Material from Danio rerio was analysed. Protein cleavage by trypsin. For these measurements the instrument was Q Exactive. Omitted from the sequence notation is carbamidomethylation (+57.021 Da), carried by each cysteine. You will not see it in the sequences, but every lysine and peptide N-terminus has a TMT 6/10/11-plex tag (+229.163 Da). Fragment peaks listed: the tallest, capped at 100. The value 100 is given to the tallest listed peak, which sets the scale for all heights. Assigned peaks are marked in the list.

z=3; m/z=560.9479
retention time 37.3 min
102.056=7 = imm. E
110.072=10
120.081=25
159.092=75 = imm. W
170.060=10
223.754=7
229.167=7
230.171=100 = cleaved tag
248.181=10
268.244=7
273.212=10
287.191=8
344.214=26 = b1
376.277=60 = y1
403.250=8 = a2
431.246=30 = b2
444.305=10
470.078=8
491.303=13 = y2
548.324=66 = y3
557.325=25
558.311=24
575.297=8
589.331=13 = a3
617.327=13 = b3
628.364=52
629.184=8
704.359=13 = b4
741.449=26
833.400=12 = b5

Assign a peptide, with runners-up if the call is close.
NSWSENWGDK - 99%

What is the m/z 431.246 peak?
That's b2 at m/z 431.246, in other words the first 2 residues (NS), charge 1+.

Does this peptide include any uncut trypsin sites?
It has none.

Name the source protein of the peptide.
Cathepsin La isoform X1 (ctsla, A0A8M2BCJ2), residues 339 to 348.

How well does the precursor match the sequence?
Referenced to the computed m/z of 560.9509, the error is -5.4 ppm.